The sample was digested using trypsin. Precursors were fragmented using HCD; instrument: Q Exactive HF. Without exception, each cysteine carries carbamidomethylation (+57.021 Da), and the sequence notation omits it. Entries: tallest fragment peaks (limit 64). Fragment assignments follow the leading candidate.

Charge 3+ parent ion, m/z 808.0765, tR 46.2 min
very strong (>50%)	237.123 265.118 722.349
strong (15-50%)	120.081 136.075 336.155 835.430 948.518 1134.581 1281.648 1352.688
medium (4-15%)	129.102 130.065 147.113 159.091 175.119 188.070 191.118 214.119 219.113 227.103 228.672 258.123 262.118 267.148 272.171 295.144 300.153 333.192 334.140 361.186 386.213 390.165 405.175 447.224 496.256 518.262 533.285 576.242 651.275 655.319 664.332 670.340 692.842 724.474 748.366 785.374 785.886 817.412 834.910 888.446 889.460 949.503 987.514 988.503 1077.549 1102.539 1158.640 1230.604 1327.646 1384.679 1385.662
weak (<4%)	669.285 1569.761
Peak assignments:
175.119	y1
272.171	y2
386.213	y3
533.285	y4
267.148	y4^2
670.340	y5
817.412	y6
888.446	y7
987.514	y8
1102.539	y9
1230.604	y11
1327.646	y12
664.332	y12^2
1384.679	y13
692.842	y13^2
1569.761	y15
785.374	y15^2
834.910	y16^2
295.144	b2
655.319	b5
748.366	y14-NH3^2
1077.549	b10-H2O
361.186	internal FVN
120.081	Imm-F
First choice: FFVNFVVGQGPGADVAFHFNPR
How sure: almost certain
Lower-ranked matches: nothing close
Calculated monoisotopic mass: 2421.2018 Da | Backbone bonds with an ion: 16 of 21 | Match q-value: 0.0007 | Observed mass: 2421.208 Da
Probable second peptide in the scan: TYAFGEIIPEYWK [z=2] - y1 147.113, b2 265.118, y2 333.192, b3 336.155, y3 496.256, b6 669.285, y5 722.349, y6 835.430, y7 948.518, y9 1134.581, y10 1281.648, y11 1352.688